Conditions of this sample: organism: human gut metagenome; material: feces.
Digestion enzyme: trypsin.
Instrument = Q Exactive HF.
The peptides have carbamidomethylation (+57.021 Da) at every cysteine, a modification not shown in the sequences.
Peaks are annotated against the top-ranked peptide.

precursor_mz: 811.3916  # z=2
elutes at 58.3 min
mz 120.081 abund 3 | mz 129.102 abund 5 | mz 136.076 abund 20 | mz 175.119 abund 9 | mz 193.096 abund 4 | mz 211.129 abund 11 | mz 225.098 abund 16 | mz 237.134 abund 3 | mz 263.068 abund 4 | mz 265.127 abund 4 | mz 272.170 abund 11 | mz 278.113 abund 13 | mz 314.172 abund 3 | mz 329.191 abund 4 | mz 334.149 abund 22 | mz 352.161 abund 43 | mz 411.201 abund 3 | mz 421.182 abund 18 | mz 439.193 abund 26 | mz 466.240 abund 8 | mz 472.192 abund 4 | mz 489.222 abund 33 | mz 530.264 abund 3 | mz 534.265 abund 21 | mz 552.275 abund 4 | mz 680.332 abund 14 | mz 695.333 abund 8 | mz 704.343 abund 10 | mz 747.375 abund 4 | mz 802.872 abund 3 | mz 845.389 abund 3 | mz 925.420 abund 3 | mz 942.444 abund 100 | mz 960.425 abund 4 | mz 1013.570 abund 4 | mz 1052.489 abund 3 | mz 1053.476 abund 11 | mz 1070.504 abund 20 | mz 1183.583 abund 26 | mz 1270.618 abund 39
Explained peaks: {"175.119": "y1", "272.170": "y2", "329.191": "y3", "489.222": "y4", "845.389": "y7", "942.444": "y8", "1070.504": "y9", "1183.583": "y10", "1270.618": "y11", "704.343": "y12^2+", "352.161": "b3", "439.193": "b4", "552.275": "b5", "680.332": "b6", "472.192": "y4-17", "925.420": "y8-17", "1052.489": "y9-18", "1053.476": "y9-17", "695.333": "y12-18^2+", "334.149": "b3-18", "421.182": "b4-18", "534.265": "b5-18", "411.201": "a4", "802.872": "prec-17^2+", "225.098": "int. HS", "237.134": "int. VH", "466.240": "int. HSLQ"}
Candidates:
* DVHSLQPQLDCGPR | firm, 99%
Modifications: only the fixed ones
Chemical formula: C67H108N22O23S
Monoisotopic mass: 1620.7678 Da
Bonds covered: 10 of 13
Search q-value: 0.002
Order not fixed by the main ion series: D1-V2, Q8-D10